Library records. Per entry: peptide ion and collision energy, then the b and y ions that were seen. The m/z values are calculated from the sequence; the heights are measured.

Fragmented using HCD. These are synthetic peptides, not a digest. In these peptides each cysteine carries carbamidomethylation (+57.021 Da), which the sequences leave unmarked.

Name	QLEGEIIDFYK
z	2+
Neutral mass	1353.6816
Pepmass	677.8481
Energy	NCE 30
147.113|36 <y1>,
242.150|29 <b2>,
310.176|48 <y2>,
371.193|12 <b3>,
457.245|54 <y3>,
557.257|2 <b5>,
572.271|74 <y4>,
685.356|86 <y5>,
798.440|72 <y6>,
927.482|18 <y7>,
984.504|100 <y8>,
1113.546|93 <y9>,
1226.630|11 <y10>

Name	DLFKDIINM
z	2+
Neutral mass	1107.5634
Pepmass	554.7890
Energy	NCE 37
150.058|63 <y1>,
229.118|51 <b2>,
264.101|46 <y2>,
367.199|2 <y6^2+>,
376.187|15 <b3>,
377.185|4 <y3>,
504.282|38 <b4>,
619.309|100 <b5>,
732.393|89 <b6>,
733.391|29 <y6>,
845.477|13 <b7>,
880.460|6 <y7>

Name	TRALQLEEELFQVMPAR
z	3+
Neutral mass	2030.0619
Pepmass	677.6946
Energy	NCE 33
165.100|5 <b3^2+>,
175.119|41 <y1>,
343.209|68 <y3>,
406.735|5 <b7^2+>,
442.277|6 <b4>,
471.256|12 <b8^2+>,
474.249|92 <y4>,
535.777|11 <b9^2+>,
570.336|35 <b5>,
573.318|100 <y5>,
683.420|21 <b6>,
701.376|89 <y6>,
812.462|35 <b7>,
848.445|86 <y7>,
941.505|35 <b8>,
961.529|13 <y8>,
1070.548|96 <b9>,
1090.571|11 <y9>,
1183.632|41 <b10>,
1219.614|10 <y10>,
1330.700|15 <b11>

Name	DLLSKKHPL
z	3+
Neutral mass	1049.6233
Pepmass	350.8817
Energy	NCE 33
132.102|2 <y1>,
229.118|7 <b2>,
229.155|100 <y2>,
279.168|1 <b5^2+>,
311.705|6 <y5^2+>,
355.221|44 <y6^2+>,
366.214|14 <y3>,
411.763|39 <y7^2+>,
468.305|4 <y8^2+>,
494.309|7 <y4>,
622.404|5 <y5>,
709.436|13 <y6>